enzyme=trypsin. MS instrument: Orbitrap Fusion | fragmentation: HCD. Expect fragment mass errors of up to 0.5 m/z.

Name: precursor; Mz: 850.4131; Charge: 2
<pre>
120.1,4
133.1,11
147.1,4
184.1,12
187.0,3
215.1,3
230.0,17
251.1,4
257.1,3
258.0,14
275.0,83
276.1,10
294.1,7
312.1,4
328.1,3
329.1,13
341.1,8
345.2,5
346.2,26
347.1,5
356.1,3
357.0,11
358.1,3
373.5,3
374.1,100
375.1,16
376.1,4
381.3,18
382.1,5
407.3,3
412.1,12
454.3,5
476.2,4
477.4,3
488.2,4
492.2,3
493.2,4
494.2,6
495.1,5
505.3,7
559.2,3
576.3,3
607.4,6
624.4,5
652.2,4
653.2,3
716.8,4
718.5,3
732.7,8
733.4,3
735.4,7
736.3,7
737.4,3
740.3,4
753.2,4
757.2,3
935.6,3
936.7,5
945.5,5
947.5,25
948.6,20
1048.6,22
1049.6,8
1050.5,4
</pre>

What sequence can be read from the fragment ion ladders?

In neutral form, the 2+ precursor at m/z 850.4131 has a mass of 1698.812 Da.

The y series goes from the C-terminus, and its starting value is water plus a proton (19.018):
y1 147.1: +128.1 = K/Q
y2 294.1: +147.0 = F
y3 381.3: +87.2 = S
y4 494.2: +112.9 = L/I
y5 607.4: +113.2 = L/I
y? 947.5: +340.1 = a gap, not read here
y? 1048.6: +101.1 = T
Intact peptide (MH+) less the final y ion: 651.2 = a gap, not read here

b ladder, read from the N-terminal end, beginning with a proton (1.007):
b2 275.0: +274.0 = perhaps C(+57.02) + N, or H + H (order unknown)
b3 374.1: +99.1 = V
b4 505.3: +131.2 = M
b5 652.2: +146.9 = F
b6 753.2: +101.0 = T

Reading, N- to C-terminus: [274.0]VMFT[340.1]LLSF(K/Q) (unresolved stretches are given as masses). Mass does not tell L from I, so L stands for either.

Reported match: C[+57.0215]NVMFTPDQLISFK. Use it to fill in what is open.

274.0 = C[+57.0215]N (calculated 274.074)
340.1 = PDQ (calculated 340.138)
The whole peptide comes to 1698.811 Da, against 1698.812 measured.

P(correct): 0.99
Assigned peaks: 374.1 = b(3), 275.0 = b(2), 346.2 = a(3), 947.5 = y(8), 1048.6 = y(9), 948.6 = y(8) isotope, 381.3 = y(3), 375.1 = b(3) isotope, 258.0 = b(2)-17, 133.1 = a(1), 357.0 = b(3)-17, 1049.6 = y(9) isotope, 505.3 = b(4), 294.1 = y(2), 494.2 = y(4), 607.4 = y(5), 382.1 = y(3) isotope, 624.4 = a(5), 488.2 = b(4)-17, 753.2 = b(6), 652.2 = b(5), 476.2 = y(4)-18, 147.1 = y(1), 120.1 = imm(F), 257.1 = b(2)-18, 718.5 = y(6)-17, 356.1 = b(3)-18, 358.1 = b(3)-17 isotope